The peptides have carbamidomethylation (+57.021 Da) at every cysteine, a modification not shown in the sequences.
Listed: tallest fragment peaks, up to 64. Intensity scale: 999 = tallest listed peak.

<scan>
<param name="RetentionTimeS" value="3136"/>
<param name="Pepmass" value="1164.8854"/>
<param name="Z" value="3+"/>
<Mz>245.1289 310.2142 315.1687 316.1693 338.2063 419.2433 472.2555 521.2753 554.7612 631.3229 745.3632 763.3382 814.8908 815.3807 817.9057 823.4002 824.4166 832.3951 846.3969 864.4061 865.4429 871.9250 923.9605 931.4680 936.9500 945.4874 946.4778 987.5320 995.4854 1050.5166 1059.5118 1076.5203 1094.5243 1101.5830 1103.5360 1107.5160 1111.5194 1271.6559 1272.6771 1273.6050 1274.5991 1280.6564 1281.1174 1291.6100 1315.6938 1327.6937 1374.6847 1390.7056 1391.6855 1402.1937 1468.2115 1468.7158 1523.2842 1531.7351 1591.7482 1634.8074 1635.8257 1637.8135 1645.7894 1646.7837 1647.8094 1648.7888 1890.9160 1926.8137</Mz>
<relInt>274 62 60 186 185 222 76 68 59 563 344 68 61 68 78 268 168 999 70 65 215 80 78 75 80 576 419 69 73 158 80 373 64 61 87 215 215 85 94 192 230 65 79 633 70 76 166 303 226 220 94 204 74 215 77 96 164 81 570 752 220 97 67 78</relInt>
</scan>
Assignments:
ion	m/z
y3 +LMR	419.2433
y5 +PD	631.3229
y5++	316.1693
y6 +N	745.3632
y7 +S	832.3951
y8 +L	945.4874
y9 +M	1076.5203
y11 +QS	1291.6100
y12 +V	1390.7056
y14 +PF	1634.8074
y14++	817.9057
y7-NH3	815.3807
y9-NH3	1059.5118
y11-H2O	1273.6050
y11-NH3	1274.5991
int. PF	245.1289
int. VQS	315.1687
int. PFVQ	472.2555
Peptide call: [Gln->pyro-Glu]-QQLMASPEMMIQIMENPFVQSMLSNPDLMR
ID confidence: 90%
Modified residues: cyclisation to pyroglutamate on the N-terminus
Precursor error: +7.3 ppm
Matched intensity: 44%

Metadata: Organism: Homo sapiens. Conditions of this sample: run type: fraction series; strain: Hep3B; material: cells; health: hepatocellular carcinoma; method: Q Exactive, data-dependent LC-MS/MS; fraction: fraction 18. Which fragmentation method? HCD.